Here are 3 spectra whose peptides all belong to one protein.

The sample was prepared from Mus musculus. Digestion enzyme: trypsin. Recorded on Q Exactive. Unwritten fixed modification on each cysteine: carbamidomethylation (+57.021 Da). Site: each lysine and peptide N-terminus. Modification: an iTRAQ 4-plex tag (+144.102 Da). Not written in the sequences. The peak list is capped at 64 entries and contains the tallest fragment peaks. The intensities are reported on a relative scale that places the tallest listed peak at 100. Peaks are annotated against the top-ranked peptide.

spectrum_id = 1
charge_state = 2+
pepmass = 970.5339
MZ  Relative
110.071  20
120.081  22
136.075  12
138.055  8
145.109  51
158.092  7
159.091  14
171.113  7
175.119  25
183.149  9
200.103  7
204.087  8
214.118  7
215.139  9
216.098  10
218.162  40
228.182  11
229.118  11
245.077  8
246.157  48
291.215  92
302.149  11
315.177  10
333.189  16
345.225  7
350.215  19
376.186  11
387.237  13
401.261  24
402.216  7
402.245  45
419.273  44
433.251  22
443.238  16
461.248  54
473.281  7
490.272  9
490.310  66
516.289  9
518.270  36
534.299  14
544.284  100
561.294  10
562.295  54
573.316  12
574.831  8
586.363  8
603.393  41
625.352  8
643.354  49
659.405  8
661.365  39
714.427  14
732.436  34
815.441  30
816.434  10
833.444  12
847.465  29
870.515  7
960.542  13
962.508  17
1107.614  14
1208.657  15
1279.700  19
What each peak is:
mz,ion
120.08,Imm-F
145.11,tag ion
171.11,int VA
200.10,int AQ
216.10,int SQ
218.16,a1
229.12,int LD
245.08,int DE
246.16,b1
291.22,y1
315.18,b2-H2O
333.19,b2
376.19,int FLD
401.26,y2-H2O
402.25,y2-NH3
419.27,y2
433.25,a3
443.24,b3-H2O
461.25,b3
473.28,y3-NH3
490.31,y3
534.30,a4
544.28,b4-H2O
562.30,b4
586.36,y4-NH3
603.39,y4
643.35,b5-H2O
661.37,b5
714.43,y5-H2O
732.44,y5
815.44,b7-H2O
833.44,b7
847.47,y6
960.54,y7
962.51,b8-H2O
1107.61,y8
1208.66,y9
1279.70,y10
Match: TSQTVATFLDELAQK
Posterior probability: 0.99

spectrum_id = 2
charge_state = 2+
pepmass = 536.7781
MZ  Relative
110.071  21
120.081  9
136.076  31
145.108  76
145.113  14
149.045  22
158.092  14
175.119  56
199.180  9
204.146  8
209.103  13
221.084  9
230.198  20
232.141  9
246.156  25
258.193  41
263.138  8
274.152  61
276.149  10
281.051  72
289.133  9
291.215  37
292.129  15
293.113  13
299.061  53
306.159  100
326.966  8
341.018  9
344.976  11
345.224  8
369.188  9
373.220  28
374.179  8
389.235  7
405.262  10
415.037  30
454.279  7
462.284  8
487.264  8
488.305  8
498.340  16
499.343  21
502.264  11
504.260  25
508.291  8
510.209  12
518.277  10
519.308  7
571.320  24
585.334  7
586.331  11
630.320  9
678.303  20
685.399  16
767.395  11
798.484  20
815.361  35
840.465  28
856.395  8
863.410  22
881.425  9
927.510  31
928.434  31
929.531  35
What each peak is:
mz,ion
110.07,Imm-H
145.11,tag ion
158.09,y1-NH3
175.12,y1
230.20,a1
258.19,b1
289.13,y2-NH3
306.16,y2
510.21,int HAWD
678.30,y5
767.40,b5
815.36,y6
Match: IHAWDMR
Posterior probability: 0.90
Close rivals: IDHWAMR, 0.05

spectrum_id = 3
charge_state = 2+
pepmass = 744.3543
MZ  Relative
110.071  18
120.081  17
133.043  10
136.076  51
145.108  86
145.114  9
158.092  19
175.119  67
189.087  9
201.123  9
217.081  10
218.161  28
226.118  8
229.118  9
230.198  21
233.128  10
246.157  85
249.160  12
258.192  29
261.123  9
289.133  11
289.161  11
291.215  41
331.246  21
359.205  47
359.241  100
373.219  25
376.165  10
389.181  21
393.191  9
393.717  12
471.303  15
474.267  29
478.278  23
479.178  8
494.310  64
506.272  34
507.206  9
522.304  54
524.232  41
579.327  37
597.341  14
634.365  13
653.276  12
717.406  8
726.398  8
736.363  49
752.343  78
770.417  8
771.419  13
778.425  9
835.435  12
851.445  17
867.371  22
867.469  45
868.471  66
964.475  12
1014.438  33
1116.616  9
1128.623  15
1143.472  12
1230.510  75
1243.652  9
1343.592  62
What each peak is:
mz,ion
120.08,Imm-F
145.11,tag ion
158.09,y1-NH3
175.12,y1
230.20,a1
258.19,b1
289.13,y2-NH3
376.17,y3-NH3
393.19,y3
474.27,b3
479.18,int SEFD
507.21,y4-NH3
524.23,y4
653.28,y5
736.36,b5
752.34,y6
835.44,b6
867.37,y7
964.48,b7
1014.44,y8
1143.47,y9
1230.51,y10
Match: LSEFDVEMSMR
Posterior probability: 0.99

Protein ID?
Thimet oligopeptidase (Thop1, Q8C1A5).

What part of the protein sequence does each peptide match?
LSEFDVEMSMR (105-115), TSQTVATFLDELAQK (287-301), IHAWDMR (332-338).

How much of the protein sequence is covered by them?
Of 687 residues, they cover 33 (5%).